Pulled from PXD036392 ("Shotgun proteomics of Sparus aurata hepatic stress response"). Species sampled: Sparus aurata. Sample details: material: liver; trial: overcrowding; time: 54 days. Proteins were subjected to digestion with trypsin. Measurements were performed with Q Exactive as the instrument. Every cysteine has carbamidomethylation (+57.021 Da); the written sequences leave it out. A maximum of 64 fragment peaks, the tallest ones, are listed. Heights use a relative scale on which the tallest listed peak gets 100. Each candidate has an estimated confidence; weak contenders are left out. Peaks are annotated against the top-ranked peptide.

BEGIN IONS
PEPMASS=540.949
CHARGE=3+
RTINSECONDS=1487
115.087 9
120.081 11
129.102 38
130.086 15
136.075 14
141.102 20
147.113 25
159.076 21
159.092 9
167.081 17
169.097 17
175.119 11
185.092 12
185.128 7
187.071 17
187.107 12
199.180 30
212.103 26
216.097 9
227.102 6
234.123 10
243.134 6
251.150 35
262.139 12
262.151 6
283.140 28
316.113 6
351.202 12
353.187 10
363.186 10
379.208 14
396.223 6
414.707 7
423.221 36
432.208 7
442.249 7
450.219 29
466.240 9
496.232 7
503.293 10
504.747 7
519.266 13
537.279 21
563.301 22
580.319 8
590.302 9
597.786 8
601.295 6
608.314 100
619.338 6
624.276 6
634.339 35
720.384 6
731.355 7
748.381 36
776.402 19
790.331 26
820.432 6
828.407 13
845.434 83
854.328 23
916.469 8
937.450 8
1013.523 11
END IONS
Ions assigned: y1 147.11 | y2 262.14 | y3 363.19 | y4 450.22 | y5 563.30 | y6 634.34 | y7 748.38 | y8 845.43 | y8^2 423.22 | y9 916.47 | y10 1013.52 | b2 251.15 | b3 379.21 | b4 466.24 | b5 537.28 | b6 608.31 | b7^2 353.19 | b8 776.40 | y1-18 129.10 | y1-17 130.09 | y4-18 432.21 | y7-17 731.36 | y8-17 828.41 | y8-17^2 414.71 | b5-18 519.27 | b6-18 590.30 | a6 580.32 | internal AP-28 141.10 | internal SA 159.08 | internal AP 169.10 | internal AL 185.13 | internal PN 212.10 | internal QS 216.10 | internal APN 283.14 | internal PNAL 396.22
Assignment: LHQSAAPAPNALSTDK, 99%
Mods: none | Theoretical neutral mass: 1619.8267 Da | Cleavages seen: 14 of 15 | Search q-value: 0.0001 | Protein's organism: Sparus aurata | Measured neutral mass: 1619.825 Da | Stretches of unproven order: L1-H2